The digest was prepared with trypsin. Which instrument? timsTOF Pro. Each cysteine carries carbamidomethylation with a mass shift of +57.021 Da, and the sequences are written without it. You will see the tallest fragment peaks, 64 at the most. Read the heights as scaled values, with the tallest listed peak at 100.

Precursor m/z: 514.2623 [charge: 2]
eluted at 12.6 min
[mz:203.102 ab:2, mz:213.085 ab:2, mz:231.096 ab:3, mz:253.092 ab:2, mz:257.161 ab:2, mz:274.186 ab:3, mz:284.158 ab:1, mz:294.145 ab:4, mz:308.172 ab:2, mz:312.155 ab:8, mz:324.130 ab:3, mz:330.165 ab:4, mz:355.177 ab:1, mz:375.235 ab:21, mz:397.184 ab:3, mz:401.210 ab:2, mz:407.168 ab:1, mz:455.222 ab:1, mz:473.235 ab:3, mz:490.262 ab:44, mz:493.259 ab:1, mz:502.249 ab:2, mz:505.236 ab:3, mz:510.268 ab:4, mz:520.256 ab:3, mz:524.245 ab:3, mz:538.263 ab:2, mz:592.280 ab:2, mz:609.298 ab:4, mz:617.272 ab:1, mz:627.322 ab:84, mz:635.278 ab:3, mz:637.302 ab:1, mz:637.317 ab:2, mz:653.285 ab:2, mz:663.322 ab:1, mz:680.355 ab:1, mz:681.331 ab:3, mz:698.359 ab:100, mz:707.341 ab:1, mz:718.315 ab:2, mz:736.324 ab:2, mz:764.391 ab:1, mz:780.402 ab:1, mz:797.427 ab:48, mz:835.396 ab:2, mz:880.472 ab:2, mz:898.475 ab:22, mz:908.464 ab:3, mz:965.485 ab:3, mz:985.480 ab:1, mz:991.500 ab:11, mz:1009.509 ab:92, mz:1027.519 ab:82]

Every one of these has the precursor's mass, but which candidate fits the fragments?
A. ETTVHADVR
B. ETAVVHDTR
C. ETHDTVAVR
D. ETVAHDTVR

D. The b and y ions that match come to 4 for A, 5 for B, 4 for C and 11 for D.

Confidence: 0.99
Peak assignments: 203.102 is a2, 213.085 is b2-H2O, 231.096 is b2, 253.092 is int(HD), 257.161 is y2-NH3, 274.186 is y2, 308.172 is int(VAH), 312.155 is b3-H2O, 324.130 is int(AHD), 330.165 is b3, 375.235 is y3, 473.235 is y4-NH3, 490.262 is y4, 510.268 is a5, 520.256 is b5-H2O, 538.263 is b5, 627.322 is y5, 635.278 is b6-H2O, 653.285 is b6, 680.355 is y6-H2O, 681.331 is y6-NH3, 698.359 is y6, 736.324 is b7-H2O, 780.402 is y7-NH3, 797.427 is y7, 835.396 is b8-H2O, 880.472 is y8-H2O, 898.475 is y8, 1027.519 is prec